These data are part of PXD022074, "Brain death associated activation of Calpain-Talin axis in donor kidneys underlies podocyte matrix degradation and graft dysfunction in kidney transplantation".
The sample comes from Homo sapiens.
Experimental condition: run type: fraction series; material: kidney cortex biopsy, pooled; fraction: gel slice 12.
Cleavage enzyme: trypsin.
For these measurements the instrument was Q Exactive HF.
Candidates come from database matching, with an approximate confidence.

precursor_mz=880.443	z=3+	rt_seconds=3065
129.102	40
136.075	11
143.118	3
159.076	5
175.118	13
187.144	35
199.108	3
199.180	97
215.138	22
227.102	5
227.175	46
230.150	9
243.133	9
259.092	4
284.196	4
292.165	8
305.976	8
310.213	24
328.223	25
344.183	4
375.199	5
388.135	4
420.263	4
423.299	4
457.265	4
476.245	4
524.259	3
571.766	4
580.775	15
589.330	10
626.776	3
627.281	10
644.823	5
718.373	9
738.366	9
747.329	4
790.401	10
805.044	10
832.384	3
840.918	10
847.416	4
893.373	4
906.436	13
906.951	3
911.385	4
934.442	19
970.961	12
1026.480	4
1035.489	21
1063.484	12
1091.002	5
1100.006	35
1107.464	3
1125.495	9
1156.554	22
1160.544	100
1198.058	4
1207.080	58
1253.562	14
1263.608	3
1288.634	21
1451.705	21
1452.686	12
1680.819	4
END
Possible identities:
1. LITLEEEMTKYKPESEELTAER, confident
Molecular formula: C114H187N27O42S
Calculated monoisotopic mass: 2638.3048 Da
Backbone bonds with an ion: 20 of 21
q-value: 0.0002
Protein: Protein disulfide-isomerase (P4HB, P07237)
Species: Homo sapiens
Residues the ladder does not order: A20-E21
Ions assigned: Imm-Y (136.075) | y1 (175.118) | internal IT-CO (187.144) | internal PE-CO (199.108) | a2 (199.180) | internal IT (215.138) | internal PE (227.102) | b2 (227.175) | internal TK (230.150) | internal LE (243.133) | internal EE (259.092) | internal KY (292.165) | b3-H2O (310.213) | b3 (328.223) | internal TLE (344.183) | y3 (375.199) | internal EEE (388.135) | internal KYK (420.263) | b4-H2O (423.299) | internal ITLE (457.265) | y4 (476.245) | y10-H2O^2 (571.766) | y10^2 (580.775) | y5 (589.330) | y11^2 (644.823) | y6 (718.373) | y13^2 (790.401) | y14^2 (840.918) | y7 (847.416) | y15^2 (906.436) | y8 (934.442) | y16^2 (970.961) | y17-H2O^2 (1026.480) | y17^2 (1035.489) | y9 (1063.484) | y18-H2O^2 (1091.002) | y18^2 (1100.006) | y19^2 (1156.554) | y10 (1160.544) | y20-H2O^2 (1198.058) | y20^2 (1207.080) | y21^2 (1263.608) | y11 (1288.634) | y12 (1451.705)